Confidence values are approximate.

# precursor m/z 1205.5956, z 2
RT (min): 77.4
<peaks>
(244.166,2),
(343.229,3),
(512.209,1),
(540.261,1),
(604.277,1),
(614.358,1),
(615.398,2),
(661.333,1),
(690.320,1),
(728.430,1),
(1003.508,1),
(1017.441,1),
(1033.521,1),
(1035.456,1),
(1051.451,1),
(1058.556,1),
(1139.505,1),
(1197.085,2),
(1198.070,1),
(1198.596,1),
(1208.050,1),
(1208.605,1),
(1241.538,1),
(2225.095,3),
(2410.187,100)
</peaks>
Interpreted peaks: y2 244.166, y3 343.229, y7 728.430, y10 1058.556, b10 1035.456, b10-H2O 1017.441, p-NH3++ 1197.085, p 2410.187
Possible identities:
  SVYGPQGTNMFGLSGWNGTIVPK: low
Neutral mass: 2409.177 Da

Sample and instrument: The sample material stems from Flavobacterium johnsoniae. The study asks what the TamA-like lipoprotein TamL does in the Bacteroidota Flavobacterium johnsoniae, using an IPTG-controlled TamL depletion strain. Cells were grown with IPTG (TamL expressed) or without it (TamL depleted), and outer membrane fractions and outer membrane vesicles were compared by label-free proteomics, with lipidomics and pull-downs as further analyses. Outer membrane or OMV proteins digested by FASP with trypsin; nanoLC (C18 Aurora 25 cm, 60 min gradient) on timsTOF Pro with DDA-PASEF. Proteolysis was carried out with trypsin. Instrument | timsTOF Pro.